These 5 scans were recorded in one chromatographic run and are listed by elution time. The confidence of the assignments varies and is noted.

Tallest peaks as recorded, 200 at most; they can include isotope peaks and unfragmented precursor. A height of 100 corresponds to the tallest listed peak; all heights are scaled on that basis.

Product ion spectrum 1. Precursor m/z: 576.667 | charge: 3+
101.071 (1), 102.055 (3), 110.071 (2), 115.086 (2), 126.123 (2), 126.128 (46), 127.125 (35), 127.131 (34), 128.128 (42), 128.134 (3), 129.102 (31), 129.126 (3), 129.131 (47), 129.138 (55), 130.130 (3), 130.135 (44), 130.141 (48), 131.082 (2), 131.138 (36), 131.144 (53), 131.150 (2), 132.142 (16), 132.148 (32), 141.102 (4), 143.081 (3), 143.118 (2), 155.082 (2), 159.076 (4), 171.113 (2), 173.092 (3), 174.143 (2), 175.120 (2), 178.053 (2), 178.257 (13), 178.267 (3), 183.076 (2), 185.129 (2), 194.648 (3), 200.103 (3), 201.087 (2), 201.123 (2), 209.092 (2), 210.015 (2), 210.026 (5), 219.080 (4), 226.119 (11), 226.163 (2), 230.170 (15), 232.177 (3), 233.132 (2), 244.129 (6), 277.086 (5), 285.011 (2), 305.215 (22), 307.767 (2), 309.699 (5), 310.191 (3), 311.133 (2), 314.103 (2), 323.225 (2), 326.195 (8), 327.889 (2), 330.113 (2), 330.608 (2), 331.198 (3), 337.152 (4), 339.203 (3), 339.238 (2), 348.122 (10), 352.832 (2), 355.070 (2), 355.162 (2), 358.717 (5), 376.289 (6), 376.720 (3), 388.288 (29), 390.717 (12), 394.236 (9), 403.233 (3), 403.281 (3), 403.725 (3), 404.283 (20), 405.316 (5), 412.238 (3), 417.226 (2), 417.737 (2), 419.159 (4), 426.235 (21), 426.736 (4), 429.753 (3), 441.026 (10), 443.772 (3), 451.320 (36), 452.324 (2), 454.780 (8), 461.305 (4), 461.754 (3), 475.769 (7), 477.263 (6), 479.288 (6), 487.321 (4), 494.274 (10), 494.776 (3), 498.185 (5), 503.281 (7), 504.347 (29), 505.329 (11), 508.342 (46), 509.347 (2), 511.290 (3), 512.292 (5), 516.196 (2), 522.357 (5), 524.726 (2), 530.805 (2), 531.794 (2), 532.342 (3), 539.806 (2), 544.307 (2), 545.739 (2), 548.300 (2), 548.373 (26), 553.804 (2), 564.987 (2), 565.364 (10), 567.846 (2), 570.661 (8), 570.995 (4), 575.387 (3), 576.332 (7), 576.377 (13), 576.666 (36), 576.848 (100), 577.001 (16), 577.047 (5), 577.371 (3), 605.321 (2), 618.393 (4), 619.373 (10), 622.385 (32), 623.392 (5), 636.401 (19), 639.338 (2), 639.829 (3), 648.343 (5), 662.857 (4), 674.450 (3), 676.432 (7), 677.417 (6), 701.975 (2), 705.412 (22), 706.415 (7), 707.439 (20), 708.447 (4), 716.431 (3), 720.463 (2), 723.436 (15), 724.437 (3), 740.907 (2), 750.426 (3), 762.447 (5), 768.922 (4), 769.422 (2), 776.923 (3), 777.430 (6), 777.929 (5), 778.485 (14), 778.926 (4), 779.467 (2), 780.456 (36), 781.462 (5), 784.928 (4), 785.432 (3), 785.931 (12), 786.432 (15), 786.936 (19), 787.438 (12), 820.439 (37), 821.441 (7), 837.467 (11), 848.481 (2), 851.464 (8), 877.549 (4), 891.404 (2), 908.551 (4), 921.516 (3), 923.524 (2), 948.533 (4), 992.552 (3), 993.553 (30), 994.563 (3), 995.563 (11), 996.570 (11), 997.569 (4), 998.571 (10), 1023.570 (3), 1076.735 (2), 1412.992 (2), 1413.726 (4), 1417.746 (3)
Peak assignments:
101.071 → immonium Q
102.055 → immonium E
126.123 → tag reporter
126.128 → tag reporter
127.125 → tag reporter
127.131 → tag reporter
128.128 → tag reporter
128.134 → tag reporter
129.126 → tag reporter
129.131 → tag reporter
129.138 → tag reporter
130.130 → tag reporter
130.135 → tag reporter
130.141 → tag reporter
131.138 → tag reporter
131.144 → tag reporter
131.150 → tag reporter
132.142 → tag reporter
132.148 → tag reporter
226.163 → y1++
305.215 → intact tag
310.191 → y3-NH3++
326.195 → b3++
330.113 → internal AM[Oxidation]E-H2O
348.122 → internal AM[Oxidation]E
390.717 → b4++
405.316 → a1
417.226 → b5-H2O++
419.159 → internal AM[Oxidation]EA
426.235 → b5++
426.736 → b5++ M+1
451.320 → y1
452.324 → y1 M+1
475.769 → b6++
487.321 → b2-NH3
504.347 → b2
508.342 → y2
509.347 → y2 M+1
511.290 → b7++
530.805 → y8-NH3++
618.393 → y3-H2O
619.373 → y3-NH3
636.401 → y3
707.439 → y4
708.447 → y4 M+1
716.431 → b4-CH4SO
851.464 → b5
877.549 → y6
Interpretation: K[TMTpro]AM[Oxidation]EAVAAQGK[TMTpro], tentative; else [TMTpro]-KAM[Oxidation]EAVAAQGK[TMTpro], speculative
Positional isomers that this scan does not fully resolve.
Precursor neutral mass: 1726.979 Da

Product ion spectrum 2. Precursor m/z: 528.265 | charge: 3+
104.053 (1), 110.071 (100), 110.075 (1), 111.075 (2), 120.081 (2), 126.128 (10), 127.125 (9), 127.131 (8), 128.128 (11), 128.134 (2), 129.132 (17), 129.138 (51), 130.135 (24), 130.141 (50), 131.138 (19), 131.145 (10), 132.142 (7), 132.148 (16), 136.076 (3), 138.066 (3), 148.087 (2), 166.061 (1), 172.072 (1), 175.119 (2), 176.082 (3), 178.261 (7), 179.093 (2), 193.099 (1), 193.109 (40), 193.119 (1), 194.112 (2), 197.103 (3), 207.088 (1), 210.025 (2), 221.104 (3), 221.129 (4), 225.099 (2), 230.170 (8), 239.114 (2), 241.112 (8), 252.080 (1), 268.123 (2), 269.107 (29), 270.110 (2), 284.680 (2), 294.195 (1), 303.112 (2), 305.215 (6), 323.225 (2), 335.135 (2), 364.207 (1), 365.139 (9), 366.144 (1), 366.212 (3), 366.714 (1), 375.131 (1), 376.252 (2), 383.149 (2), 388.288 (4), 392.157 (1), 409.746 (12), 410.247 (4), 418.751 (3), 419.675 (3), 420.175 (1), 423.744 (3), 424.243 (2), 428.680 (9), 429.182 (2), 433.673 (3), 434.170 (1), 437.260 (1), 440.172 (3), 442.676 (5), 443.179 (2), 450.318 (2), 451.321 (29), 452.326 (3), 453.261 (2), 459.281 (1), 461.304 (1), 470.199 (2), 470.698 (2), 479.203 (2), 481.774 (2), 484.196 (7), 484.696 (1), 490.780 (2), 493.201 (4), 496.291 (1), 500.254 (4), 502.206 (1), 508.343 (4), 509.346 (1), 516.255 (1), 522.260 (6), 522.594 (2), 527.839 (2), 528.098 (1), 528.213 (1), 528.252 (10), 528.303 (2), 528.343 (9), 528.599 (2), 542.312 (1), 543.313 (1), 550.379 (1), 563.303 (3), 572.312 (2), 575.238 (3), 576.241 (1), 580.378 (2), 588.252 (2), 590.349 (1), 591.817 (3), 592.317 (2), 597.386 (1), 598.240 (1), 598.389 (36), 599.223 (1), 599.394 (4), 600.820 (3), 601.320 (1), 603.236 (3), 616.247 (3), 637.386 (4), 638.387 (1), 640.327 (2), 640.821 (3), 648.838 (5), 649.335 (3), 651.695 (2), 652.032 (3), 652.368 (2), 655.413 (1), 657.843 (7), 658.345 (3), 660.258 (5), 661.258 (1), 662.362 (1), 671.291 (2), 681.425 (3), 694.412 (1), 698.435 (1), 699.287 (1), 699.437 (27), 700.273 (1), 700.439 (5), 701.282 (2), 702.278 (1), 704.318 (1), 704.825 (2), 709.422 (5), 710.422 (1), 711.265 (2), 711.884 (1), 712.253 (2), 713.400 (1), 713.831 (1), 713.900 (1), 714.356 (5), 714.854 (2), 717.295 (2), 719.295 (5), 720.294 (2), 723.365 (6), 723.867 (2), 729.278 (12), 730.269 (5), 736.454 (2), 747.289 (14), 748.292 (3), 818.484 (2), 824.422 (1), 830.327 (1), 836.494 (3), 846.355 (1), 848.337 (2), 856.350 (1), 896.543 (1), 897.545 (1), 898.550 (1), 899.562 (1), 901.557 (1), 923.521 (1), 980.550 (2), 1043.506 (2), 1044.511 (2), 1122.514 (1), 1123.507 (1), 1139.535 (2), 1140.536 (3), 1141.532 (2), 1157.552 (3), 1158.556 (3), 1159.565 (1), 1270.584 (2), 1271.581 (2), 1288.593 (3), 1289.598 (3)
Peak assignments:
104.053 → immonium M
110.071 → immonium H
111.075 → immonium H M+1
120.081 → immonium F
126.128 → tag reporter
127.125 → tag reporter
127.131 → tag reporter
128.128 → tag reporter
128.134 → tag reporter
129.132 → tag reporter
129.138 → tag reporter
130.135 → tag reporter
130.141 → tag reporter
131.138 → tag reporter
131.145 → tag reporter
132.142 → tag reporter
132.148 → tag reporter
136.076 → immonium Y
172.072 → internal NG
197.103 → internal SH-CO
207.088 → internal SH-H2O
221.104 → internal HT-H2O
225.099 → internal SH
239.114 → internal HT
241.112 → a2
269.107 → b2
270.110 → b2 M+1
303.112 → internal MNG
305.215 → intact tag
335.135 → internal NGY
365.139 → b3-H2O
366.144 → b3-H2O M+1
383.149 → b3
392.157 → internal NGYG
409.746 → y4-H2O++
410.247 → y4-H2O++ M+1
418.751 → y4++
433.673 → b8-H2O++
440.172 → b4
442.676 → b8++
443.179 → b8++ M+1
451.321 → y1
452.326 → y1 M+1
453.261 → y5-H2O++
481.774 → y6-H2O++
484.196 → b9-H2O++
484.696 → b9-H2O++ M+1
490.780 → y6++
493.201 → b9++
522.260 → precursor-H2O+++
522.594 → precursor-H2O+++ M+1
563.303 → y7-H2O++
572.312 → y7++
575.238 → a5
576.241 → a5 M+1
580.378 → y2-H2O
591.817 → y8-H2O++
592.317 → y8-H2O++ M+1
598.389 → y2
599.394 → y2 M+1
600.820 → y8++
601.320 → y8++ M+1
603.236 → b5
648.838 → y9-H2O++
649.335 → y9-H2O++ M+1
657.843 → y9++
658.345 → y9++ M+1
660.258 → b6
661.258 → b6 M+1
681.425 → y3-H2O
699.437 → y3
700.439 → y3 M+1
714.356 → y10-H2O++
714.854 → y10-H2O++ M+1
719.295 → a7
720.294 → a7 M+1
723.365 → y10++
723.867 → y10++ M+1
729.278 → b7-H2O
730.269 → b7-NH3
747.289 → b7
748.292 → b7 M+1
818.484 → y4-H2O
836.494 → y4
923.521 → y5
980.550 → y6
Interpretation: HMNGYGSHTFK[TMTpro], firm
Chemical formula: C64[13C]7H104N18[15N]2O19S | Calculated mass: 1581.7683 Da | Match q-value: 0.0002 | Precursor neutral mass: 1581.773 Da

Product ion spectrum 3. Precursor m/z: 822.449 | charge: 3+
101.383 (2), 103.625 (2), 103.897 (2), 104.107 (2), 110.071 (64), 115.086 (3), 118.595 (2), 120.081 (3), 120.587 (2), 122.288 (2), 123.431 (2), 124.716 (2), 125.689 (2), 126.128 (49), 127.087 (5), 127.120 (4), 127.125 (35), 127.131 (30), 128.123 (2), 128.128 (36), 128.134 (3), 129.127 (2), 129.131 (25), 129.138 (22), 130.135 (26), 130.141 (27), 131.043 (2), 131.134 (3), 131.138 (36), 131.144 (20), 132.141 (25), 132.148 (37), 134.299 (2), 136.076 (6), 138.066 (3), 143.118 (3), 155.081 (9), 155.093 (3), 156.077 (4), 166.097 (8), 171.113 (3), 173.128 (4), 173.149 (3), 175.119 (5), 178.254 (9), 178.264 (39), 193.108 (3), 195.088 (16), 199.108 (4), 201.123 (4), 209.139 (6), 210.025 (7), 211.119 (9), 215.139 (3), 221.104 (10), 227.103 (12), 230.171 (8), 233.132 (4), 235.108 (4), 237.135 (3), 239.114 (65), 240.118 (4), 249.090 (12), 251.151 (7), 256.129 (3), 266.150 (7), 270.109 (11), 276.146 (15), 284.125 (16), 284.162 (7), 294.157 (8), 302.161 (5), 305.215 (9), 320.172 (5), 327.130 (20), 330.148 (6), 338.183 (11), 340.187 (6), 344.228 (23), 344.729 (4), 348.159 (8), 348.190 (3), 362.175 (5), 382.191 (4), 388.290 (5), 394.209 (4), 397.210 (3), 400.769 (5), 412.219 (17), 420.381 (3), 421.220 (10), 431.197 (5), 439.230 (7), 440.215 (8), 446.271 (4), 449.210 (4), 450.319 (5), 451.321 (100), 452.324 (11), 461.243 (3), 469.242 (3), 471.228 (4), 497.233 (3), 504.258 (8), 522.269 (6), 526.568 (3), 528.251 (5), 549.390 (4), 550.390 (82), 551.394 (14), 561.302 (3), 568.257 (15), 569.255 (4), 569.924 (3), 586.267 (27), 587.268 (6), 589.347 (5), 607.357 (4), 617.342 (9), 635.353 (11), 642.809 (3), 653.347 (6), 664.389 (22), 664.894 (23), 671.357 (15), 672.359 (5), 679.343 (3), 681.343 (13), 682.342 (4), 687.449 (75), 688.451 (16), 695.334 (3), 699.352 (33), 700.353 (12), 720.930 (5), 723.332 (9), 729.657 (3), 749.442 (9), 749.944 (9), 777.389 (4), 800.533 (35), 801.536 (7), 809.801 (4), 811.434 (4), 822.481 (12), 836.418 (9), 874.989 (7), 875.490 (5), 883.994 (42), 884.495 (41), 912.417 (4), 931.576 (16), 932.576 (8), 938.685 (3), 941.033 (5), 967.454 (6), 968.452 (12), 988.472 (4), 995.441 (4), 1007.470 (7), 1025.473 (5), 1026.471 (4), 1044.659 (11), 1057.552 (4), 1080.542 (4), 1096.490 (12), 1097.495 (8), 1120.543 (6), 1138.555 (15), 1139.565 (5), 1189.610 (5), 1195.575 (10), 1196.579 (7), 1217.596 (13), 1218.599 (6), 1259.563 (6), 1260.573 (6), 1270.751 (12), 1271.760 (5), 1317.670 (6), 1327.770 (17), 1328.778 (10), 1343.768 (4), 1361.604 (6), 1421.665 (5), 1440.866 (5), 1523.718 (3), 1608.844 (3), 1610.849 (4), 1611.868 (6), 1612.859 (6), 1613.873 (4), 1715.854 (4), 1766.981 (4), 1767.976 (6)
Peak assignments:
110.071 → immonium H
126.128 → tag reporter
127.087 → internal PG-CO
127.120 → tag reporter
127.125 → tag reporter
127.131 → tag reporter
128.123 → tag reporter
128.128 → tag reporter
128.134 → tag reporter
129.127 → tag reporter
129.131 → tag reporter
129.138 → tag reporter
130.135 → tag reporter
130.141 → tag reporter
131.134 → tag reporter
131.138 → tag reporter
131.144 → tag reporter
132.141 → tag reporter
132.148 → tag reporter
143.118 → internal GI-CO
155.081 → internal PG
171.113 → internal GI
173.128 → internal TV-CO
199.108 → internal PE-CO
201.123 → internal TV
209.139 → internal HV-CO
211.119 → a2
221.104 → b2-H2O
227.103 → internal PE
237.135 → internal HV
239.114 → b2
240.118 → b2 M+1
249.090 → internal TM[Oxidation]
251.151 → internal LH
270.109 → internal PGD
284.125 → internal GPE
305.215 → intact tag
320.172 → b3-H2O
327.130 → internal PGDG
330.148 → internal VTM[Oxidation]-H2O
338.183 → b3
340.187 → internal PEL
344.228 → y3++
344.729 → y3++ M+1
348.159 → internal VTM[Oxidation]
362.175 → internal TM[Oxidation]I
382.191 → internal MLH
397.210 → internal IGPE
400.769 → y4++
421.220 → b4-H2O
439.230 → b4
440.215 → internal PGDGI
449.210 → internal TVTM[Oxidation]
451.321 → y1
452.324 → y1 M+1
461.243 → internal VTM[Oxidation]I
471.228 → internal PELM
497.233 → internal PGDGIG
522.269 → b5-CH4SO
550.390 → y2
551.394 → y2 M+1
568.257 → b5-H2O
586.267 → b5
587.268 → b5 M+1
635.353 → b6-CH4SO
664.389 → y9++
664.894 → y9++ M+1
671.357 → a6
672.359 → a6 M+1
681.343 → b6-H2O
682.342 → b6-H2O M+1
687.449 → y3
688.451 → y3 M+1
699.352 → b6
700.353 → b6 M+1
720.930 → y10++
749.442 → y11++
749.944 → y11++ M+1
800.533 → y4
801.536 → y4 M+1
874.989 → y14-H2O++
875.490 → y14-H2O++ M+1
883.994 → y14++
884.495 → y14++ M+1
931.576 → y5
932.576 → y5 M+1
968.452 → b9
1007.470 → b10-H2O
1025.473 → b10
1026.471 → b10 M+1
1044.659 → y6
1120.543 → b11-H2O
1138.555 → b11
1139.565 → b11 M+1
1195.575 → b12
1196.579 → b12 M+1
1270.751 → y8
1271.760 → y8 M+1
1327.770 → y9
1328.778 → y9 M+1
1421.665 → b14
1440.866 → y10
1766.981 → y14
1767.976 → y14 M+1
Interpretation: HTVTM[Oxidation]IPGDGIGPELMLHVK[TMTpro], firm
Chemical formula: C103[13C]7H182N26[15N]2O31S2 | Calculated mass: 2464.3143 Da | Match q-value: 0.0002 | Precursor neutral mass: 2464.325 Da

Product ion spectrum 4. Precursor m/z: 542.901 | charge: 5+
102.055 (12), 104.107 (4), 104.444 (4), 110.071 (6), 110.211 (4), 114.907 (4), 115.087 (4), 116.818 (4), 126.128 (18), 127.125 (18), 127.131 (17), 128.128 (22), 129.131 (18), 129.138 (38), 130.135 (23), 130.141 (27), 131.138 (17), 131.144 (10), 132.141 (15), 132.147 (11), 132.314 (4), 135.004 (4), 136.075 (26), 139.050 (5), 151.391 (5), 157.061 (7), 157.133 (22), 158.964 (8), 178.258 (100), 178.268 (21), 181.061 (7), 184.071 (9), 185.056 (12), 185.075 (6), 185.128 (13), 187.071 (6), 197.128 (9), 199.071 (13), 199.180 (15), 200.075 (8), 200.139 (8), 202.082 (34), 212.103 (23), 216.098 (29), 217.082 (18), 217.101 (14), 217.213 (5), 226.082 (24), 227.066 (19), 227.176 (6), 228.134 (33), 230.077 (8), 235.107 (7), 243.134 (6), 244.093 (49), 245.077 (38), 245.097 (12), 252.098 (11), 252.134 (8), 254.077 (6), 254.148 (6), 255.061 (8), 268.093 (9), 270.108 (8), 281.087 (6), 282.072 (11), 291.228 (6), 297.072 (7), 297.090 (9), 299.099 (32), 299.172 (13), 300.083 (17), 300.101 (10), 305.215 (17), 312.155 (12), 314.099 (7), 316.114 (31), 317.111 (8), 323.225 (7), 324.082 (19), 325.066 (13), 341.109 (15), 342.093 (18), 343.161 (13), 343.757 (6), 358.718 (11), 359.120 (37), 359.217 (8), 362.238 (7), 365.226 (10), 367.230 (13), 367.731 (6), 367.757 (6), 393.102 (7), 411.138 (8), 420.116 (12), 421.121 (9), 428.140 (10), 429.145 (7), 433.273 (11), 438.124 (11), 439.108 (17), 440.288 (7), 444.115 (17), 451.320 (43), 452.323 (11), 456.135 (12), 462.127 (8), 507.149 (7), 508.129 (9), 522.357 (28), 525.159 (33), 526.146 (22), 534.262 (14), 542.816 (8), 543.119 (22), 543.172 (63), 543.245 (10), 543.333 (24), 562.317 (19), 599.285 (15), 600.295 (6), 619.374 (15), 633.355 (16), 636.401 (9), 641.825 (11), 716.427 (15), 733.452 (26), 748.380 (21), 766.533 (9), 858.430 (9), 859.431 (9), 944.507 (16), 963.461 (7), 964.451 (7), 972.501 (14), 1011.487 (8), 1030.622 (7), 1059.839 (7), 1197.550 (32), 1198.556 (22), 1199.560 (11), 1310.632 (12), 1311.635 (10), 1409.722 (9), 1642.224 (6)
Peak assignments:
102.055 → immonium E
110.071 → immonium H
126.128 → tag reporter
127.125 → tag reporter
127.131 → tag reporter
128.128 → tag reporter
129.131 → tag reporter
129.138 → tag reporter
130.135 → tag reporter
130.141 → tag reporter
131.138 → tag reporter
131.144 → tag reporter
132.141 → tag reporter
132.147 → tag reporter
136.075 → immonium Y
235.107 → b2
305.215 → intact tag
358.718 → y4-NH3++
359.217 → y4-NH3++ M+1
367.230 → y4++
367.731 → y4++ M+1
451.320 → y1
452.323 → y1 M+1
522.357 → y2
599.285 → b5
619.374 → y3-NH3
636.401 → y3
716.427 → y4-NH3
733.452 → y4
1011.487 → b9
1197.550 → b11
1198.556 → b11 M+1
1199.560 → b11 M+2
1310.632 → b12
1311.635 → b12 M+1
1409.722 → b13
Interpretation: YALNHPDTVEGLVLINIDPNAK[TMTpro], good
Chemical formula: C116[13C]7H197N29[15N]2O37 | Calculated mass: 2709.4662 Da | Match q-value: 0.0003 | Precursor neutral mass: 2709.469 Da

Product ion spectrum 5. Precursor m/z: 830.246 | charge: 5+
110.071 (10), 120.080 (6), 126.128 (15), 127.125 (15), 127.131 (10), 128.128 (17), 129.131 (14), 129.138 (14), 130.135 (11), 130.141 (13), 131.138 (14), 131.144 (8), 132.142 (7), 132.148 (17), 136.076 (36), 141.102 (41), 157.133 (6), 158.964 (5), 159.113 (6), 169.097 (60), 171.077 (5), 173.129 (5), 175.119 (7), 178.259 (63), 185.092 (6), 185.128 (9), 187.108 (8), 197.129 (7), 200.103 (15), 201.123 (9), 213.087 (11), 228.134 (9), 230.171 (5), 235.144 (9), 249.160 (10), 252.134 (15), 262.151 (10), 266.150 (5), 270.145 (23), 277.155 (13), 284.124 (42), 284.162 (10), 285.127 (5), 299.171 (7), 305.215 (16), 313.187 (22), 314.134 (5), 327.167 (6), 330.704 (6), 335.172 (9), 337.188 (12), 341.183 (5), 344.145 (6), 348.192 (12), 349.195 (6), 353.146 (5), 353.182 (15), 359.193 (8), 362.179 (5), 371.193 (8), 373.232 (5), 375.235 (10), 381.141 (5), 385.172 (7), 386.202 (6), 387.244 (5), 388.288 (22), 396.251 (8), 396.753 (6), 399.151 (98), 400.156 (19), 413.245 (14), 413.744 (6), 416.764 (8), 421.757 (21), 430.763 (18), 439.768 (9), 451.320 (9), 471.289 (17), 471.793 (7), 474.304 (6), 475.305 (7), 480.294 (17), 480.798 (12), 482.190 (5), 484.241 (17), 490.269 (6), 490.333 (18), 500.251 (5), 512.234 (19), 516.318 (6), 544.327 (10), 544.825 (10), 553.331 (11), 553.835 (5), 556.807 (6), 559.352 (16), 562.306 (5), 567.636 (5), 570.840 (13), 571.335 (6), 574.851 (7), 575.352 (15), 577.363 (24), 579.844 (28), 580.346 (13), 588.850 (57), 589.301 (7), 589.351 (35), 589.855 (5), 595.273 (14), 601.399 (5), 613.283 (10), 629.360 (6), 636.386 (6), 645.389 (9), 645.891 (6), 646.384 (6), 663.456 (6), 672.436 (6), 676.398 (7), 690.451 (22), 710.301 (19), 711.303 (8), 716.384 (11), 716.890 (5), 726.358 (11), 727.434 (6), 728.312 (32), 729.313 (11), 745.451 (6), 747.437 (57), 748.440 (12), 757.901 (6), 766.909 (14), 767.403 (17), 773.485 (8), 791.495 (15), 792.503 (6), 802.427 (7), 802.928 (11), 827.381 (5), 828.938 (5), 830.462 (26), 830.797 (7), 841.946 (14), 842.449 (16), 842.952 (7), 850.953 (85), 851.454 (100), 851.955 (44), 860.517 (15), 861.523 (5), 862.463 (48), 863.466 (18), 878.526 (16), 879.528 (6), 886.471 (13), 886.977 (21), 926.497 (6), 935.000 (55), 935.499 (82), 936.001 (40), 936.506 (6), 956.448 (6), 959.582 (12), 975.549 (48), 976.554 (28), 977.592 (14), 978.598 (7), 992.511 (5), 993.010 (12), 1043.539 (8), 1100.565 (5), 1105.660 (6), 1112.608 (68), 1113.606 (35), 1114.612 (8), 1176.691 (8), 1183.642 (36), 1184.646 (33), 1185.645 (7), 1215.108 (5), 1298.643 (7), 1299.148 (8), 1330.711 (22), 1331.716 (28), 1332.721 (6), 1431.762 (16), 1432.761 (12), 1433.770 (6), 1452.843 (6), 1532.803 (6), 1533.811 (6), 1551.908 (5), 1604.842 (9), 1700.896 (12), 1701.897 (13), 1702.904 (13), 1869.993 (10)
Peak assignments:
110.071 → immonium H
120.080 → immonium F
126.128 → tag reporter
127.125 → tag reporter
127.131 → tag reporter
128.128 → tag reporter
129.131 → tag reporter
129.138 → tag reporter
130.135 → tag reporter
130.141 → tag reporter
131.138 → tag reporter
131.144 → tag reporter
132.142 → tag reporter
132.148 → tag reporter
136.076 → immonium Y
141.102 → internal PA-CO
157.133 → internal AI-CO
159.113 → internal SV-CO
169.097 → internal PA
173.129 → internal SI-CO
175.119 → y1
185.092 → internal DP-CO
185.128 → internal AI
187.108 → internal SV
197.129 → internal VP
200.103 → internal QA
201.123 → internal SI
213.087 → internal DP
228.134 → internal VQ
249.160 → internal IY-CO
252.134 → internal PAT-H2O
262.151 → y2
266.150 → internal PAP
270.145 → internal PAT
277.155 → internal IY
284.124 → internal PAD
285.127 → internal PAD M+1
299.171 → internal VQA
305.215 → intact tag
313.187 → internal QAI
314.134 → internal TDP
337.188 → internal PAPA
341.183 → internal APAT
344.145 → internal DDL
348.192 → internal AIY
349.195 → internal AIY M+1
359.193 → internal GSIT
371.193 → internal PATT
375.235 → y3
385.172 → internal TDPA
386.202 → internal SVQA
387.244 → b5-H2O++
396.251 → b5++
396.753 → b5++ M+1
399.151 → internal PADD
400.156 → internal PADD M+1
430.763 → b6-H2O++
439.768 → b6++
474.304 → y4
480.294 → b7-H2O++
480.798 → b7-H2O++ M+1
490.333 → b2
512.234 → internal PADDL
544.327 → b8-H2O++
544.825 → b8-H2O++ M+1
553.331 → b8++
553.835 → b8++ M+1
556.807 → y10++
559.352 → b3-H2O
567.636 → y16+++
575.352 → y5
577.363 → b3
579.844 → b9-H2O++
580.346 → b9-H2O++ M+1
588.850 → b9++
589.301 → internal PATTFA
589.351 → b9++ M+1
589.855 → b9++ M+2
613.283 → internal PADDLT
636.386 → b10-H2O++
645.389 → b10++
645.891 → b10++ M+1
672.436 → b4-H2O
676.398 → y6
690.451 → b4
716.384 → y13++
716.890 → y13++ M+1
747.437 → y7
748.440 → y7 M+1
757.901 → y14-H2O++
766.909 → y14++
773.485 → b5-H2O
791.495 → b5
792.503 → b5 M+1
802.427 → y15++
802.928 → y15++ M+1
841.946 → y16-H2O++
842.449 → y16-H2O++ M+1
842.952 → y16-H2O++ M+2
850.953 → y16++
851.454 → y16++ M+1
851.955 → y16++ M+2
862.463 → y8
863.466 → y8 M+1
878.526 → b6
879.528 → b6 M+1
886.471 → y17++
886.977 → y17++ M+1
935.000 → y18++
935.499 → y18++ M+1
936.001 → y18++ M+2
936.506 → y18++ M+3
959.582 → b7-H2O
975.549 → y9
976.554 → y9 M+1
977.592 → b7
978.598 → b7 M+1
992.511 → y19++
993.010 → y19++ M+1
1105.660 → b8
1112.608 → y10
1113.606 → y10 M+1
1114.612 → y10 M+2
1176.691 → b9
1183.642 → y11
1184.646 → y11 M+1
1185.645 → y11 M+2
1298.643 → y25++
1299.148 → y25++ M+1
1330.711 → y12
1331.716 → y12 M+1
1332.721 → y12 M+2
1431.762 → y13
1432.761 → y13 M+1
1433.770 → y13 M+2
1452.843 → b11
1532.803 → y14
1533.811 → y14 M+1
1551.908 → b12
1700.896 → y16
1701.897 → y16 M+1
1702.904 → y16 M+2
Interpretation: K[TMTpro]GSITSVQAIYVPADDLTDPAPATTFAHLDATTVLSR, firm
Chemical formula: C178[13C]7H297N45[15N]2O60 | Calculated mass: 4146.1809 Da | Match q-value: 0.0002 | Precursor neutral mass: 4146.194 Da

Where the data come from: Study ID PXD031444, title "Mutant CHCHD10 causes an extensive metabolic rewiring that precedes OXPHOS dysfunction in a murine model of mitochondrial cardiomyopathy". The origin of the sample is Mus musculus. Sample details: material: heart. For digestion, trypsin was used. The mass spectrometer used was Orbitrap Fusion Lumos, with HCD as the fragmentation method.